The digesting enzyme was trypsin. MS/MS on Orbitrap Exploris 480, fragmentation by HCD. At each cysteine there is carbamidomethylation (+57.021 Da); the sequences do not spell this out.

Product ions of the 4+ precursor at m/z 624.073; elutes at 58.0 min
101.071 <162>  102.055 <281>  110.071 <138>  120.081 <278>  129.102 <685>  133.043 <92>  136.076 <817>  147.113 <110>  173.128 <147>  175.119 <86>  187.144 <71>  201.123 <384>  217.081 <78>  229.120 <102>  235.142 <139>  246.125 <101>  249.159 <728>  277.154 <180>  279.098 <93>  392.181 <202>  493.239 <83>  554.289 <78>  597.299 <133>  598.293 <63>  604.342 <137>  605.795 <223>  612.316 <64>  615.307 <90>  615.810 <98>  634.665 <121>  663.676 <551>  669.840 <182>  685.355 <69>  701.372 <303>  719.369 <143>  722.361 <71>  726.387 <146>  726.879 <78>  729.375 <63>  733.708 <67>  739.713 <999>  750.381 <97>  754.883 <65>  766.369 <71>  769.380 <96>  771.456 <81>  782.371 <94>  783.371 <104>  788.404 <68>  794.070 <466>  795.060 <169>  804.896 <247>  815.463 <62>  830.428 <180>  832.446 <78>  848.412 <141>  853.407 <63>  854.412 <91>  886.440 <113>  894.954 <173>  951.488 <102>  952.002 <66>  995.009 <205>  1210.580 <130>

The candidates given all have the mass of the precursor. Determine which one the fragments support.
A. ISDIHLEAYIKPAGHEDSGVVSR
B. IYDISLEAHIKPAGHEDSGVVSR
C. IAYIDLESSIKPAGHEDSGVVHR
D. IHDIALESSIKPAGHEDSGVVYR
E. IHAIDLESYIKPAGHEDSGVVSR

IYDISLEAHIKPAGHEDSGVVSR, candidate B.

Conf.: almost certain
Fragment ions:
y21^3 739.713
Imm-Y 136.076
a2 249.159
y19^3 663.676
y22^3 794.070
int(IS) 201.123
y20^3 701.372
Imm-E 102.055
y12^2 605.795
y19^2 995.009
b3 392.181
y13^2 669.840
b2 277.154
y16^2 830.428
y17^2 894.954
int(IS-28) 173.128
y7 719.369
y8 848.412
Imm-H 110.071
y6 604.342
y12 1210.580
y18^3 634.665
y17-17^2 886.440
y18^2 951.488
int(DI) 229.120
int(YD) 279.098
y1 175.119
y9^2 493.239